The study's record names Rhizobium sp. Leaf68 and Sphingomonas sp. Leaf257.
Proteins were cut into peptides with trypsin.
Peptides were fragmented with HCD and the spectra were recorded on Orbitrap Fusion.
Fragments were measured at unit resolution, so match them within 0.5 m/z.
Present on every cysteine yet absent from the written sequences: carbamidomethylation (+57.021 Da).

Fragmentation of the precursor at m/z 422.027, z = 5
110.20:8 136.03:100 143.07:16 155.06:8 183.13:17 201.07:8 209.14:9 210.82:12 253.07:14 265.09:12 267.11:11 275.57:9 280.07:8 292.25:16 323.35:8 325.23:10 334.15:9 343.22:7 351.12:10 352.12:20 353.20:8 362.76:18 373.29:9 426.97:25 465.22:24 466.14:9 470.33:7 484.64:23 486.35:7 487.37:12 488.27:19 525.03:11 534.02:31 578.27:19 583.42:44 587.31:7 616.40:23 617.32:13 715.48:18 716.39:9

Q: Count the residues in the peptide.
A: Peptide length = 19 residues.

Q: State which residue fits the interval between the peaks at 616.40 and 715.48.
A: Observed 99.08, residue mass 99.07, matched to valine (V).

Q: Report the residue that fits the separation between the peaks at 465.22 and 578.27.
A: The separation is 113.05, consistent with leucine or isoleucine (L/I) at residue mass 113.08.

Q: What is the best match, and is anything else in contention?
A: AAHANIYEAVVDHVEALRK - 99%

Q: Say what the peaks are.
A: Imm-H at 110.20, Imm-Y at 136.03, b2 at 143.07, b3 at 280.07, b4 at 351.12, b5 at 465.22, b5 isotope at 466.14, y4-NH3 at 470.33, y4 at 487.37, y9(2+) at 534.02, b6 at 578.27, y10(2+) at 583.42, y5 at 616.40, y6 at 715.48, y6 isotope at 716.39